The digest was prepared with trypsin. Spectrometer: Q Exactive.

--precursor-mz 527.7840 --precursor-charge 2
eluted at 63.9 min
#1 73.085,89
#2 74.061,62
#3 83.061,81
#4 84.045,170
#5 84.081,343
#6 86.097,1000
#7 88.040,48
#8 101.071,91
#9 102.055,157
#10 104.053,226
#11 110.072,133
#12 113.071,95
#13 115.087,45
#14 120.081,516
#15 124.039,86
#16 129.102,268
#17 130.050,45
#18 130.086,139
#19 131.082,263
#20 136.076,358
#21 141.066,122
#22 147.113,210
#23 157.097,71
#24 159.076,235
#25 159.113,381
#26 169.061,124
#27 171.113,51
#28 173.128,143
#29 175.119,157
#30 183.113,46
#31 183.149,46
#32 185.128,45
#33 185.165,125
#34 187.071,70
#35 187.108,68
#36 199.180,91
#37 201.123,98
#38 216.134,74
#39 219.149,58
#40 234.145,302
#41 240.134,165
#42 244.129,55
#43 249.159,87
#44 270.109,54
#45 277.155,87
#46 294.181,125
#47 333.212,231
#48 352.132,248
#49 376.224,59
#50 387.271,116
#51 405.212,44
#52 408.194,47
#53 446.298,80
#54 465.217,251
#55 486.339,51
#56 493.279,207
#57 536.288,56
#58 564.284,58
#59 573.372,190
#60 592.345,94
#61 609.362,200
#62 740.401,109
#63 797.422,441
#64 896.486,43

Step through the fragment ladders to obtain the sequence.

For the precursor at m/z 527.7840 in charge state 2+, the neutral mass is 1053.553 Da.

y series, C-terminal residue first, counted from water plus a proton (19.018):
y1 147.113: +128.095 = K
y2 234.145: +87.032 = S
y3 333.212: +99.067 = V
y4 446.298: +113.086 = L/I
y5 609.362: +163.064 = Y
y6 740.401: +131.039 = M
y7 797.422: +57.021 = G
y8 896.486: +99.064 = V
What is left from the last y ion to MH+: 158.07 = a gap consistent with A + S, or G + T

From these steps alone: (158.07 Da)VGMYLVSK. Any L could be I.

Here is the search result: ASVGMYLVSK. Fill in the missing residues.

158.07: AS, 158.069 by calculation
The whole peptide comes to 1053.553 Da, against 1053.553 measured.

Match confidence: 99%
Peak labels:
84.081 imm. K-NH3
86.097 imm. L/I
104.053 imm. M
129.102 y1-H2O
130.086 y1-NH3
131.082 a2
136.076 imm. Y
141.066 b2-H2O
147.113 y1
157.097 int. VG
159.076 b2
159.113 int. SV-CO
187.108 int. SV
216.134 y2-H2O
234.145 y2
240.134 b3-H2O
244.129 int. SVG
249.159 int. YL-CO
277.155 int. YL
333.212 y3
352.132 int. GMY
376.224 int. YLV
408.194 int. MYL
446.298 y4
465.217 int. GMYL
609.362 y5
740.401 y6
797.422 y7
896.486 y8